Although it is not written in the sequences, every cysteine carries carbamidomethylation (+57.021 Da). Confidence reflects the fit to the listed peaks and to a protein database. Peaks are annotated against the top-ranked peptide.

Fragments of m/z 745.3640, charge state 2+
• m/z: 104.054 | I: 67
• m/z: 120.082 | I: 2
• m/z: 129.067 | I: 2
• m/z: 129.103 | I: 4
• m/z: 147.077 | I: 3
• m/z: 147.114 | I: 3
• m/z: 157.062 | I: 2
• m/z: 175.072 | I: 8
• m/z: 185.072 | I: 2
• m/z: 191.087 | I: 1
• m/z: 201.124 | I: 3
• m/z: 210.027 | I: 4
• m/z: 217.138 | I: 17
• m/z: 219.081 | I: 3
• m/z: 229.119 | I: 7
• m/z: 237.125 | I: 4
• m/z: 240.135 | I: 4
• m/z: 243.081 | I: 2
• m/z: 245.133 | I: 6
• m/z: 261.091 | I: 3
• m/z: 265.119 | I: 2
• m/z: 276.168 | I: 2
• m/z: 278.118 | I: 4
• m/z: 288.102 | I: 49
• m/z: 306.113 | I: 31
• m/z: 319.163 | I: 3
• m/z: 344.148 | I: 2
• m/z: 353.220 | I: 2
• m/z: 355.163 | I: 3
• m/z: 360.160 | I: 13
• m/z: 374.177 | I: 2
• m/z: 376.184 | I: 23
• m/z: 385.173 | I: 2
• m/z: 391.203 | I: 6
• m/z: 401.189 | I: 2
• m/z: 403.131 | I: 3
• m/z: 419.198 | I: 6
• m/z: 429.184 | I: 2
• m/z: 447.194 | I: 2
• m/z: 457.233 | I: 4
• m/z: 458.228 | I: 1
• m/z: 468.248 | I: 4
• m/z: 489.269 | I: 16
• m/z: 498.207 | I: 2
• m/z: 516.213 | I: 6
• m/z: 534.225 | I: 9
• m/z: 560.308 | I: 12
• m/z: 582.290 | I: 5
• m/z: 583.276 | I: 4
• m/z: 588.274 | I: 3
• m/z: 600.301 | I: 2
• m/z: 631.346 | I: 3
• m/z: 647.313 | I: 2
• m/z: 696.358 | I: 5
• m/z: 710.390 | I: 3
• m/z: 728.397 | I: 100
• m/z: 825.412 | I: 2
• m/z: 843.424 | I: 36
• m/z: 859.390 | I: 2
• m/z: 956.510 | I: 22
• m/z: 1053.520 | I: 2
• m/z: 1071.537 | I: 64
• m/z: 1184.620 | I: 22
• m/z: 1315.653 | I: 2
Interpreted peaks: [(104.05, "immonium M"), (129.10, "y1-H2O"), (147.08, "a2"), (147.11, "y1"), (157.06, "b2-H2O"), (175.07, "b2"), (191.09, "int. SM-CO"), (201.12, "int. ID-CO"), (217.14, "int. MI-CO"), (219.08, "int. SM"), (229.12, "int. ID"), (240.14, "int. PAA"), (245.13, "int. MI"), (278.12, "a3"), (288.10, "b3-H2O"), (306.11, "b3"), (319.16, "y3"), (344.15, "int. DLD"), (353.22, "int. PAAL"), (355.16, "int. DPAA"), (360.16, "int. MID"), (376.18, "y4"), (391.20, "a4"), (401.19, "b4-H2O"), (419.20, "b4"), (447.19, "int. SMID"), (457.23, "int. IDLD"), (489.27, "y5"), (516.21, "b5-H2O"), (534.23, "b5"), (560.31, "y6"), (631.35, "y7"), (647.31, "b6"), (710.39, "y8-H2O"), (728.40, "y8"), (825.41, "y9-H2O"), (843.42, "y9"), (859.39, "b8"), (956.51, "y10"), (1053.52, "y11-H2O"), (1071.54, "y11"), (1184.62, "y12"), (1315.65, "y13")]
Candidates: {"SSMIDLDPAALGGDK": 0.99}
Mods: none; Chemical formula: C62H104N16O24S; Precursor error: +0.3 ppm; Bonds covered: 12 of 14; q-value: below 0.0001; Neutral mass: 1488.713 Da

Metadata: The proteins were cleaved with trypsin. MS used: Q Exactive.